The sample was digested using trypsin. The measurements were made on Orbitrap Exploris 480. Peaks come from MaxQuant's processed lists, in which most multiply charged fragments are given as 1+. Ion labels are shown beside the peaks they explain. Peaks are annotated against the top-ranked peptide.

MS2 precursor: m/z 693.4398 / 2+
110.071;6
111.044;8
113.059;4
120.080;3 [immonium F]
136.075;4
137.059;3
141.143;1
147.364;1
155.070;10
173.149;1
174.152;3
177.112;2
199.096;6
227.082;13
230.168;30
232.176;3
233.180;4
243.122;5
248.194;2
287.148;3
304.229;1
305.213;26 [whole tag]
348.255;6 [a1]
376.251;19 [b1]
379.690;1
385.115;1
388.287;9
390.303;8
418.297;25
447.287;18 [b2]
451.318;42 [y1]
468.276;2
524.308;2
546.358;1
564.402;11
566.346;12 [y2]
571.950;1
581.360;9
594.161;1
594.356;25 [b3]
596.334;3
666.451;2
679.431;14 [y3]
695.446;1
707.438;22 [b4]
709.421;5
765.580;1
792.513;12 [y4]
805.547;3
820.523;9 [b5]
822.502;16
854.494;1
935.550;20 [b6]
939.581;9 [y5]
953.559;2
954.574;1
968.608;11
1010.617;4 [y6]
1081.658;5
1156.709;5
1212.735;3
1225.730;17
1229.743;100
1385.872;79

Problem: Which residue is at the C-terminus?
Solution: It is lysine (K).

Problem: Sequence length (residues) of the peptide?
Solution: 7 residues long.

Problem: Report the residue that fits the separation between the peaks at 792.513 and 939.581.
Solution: With a residue mass of 147.068, phenylalanine (F) matches the gap of 147.068.

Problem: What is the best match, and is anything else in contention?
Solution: [TMTpro]-AAFLLDK[TMTpro] (prob. 90%)

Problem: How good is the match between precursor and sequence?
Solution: The error is +5.4 ppm, given a calculated m/z of 693.4360.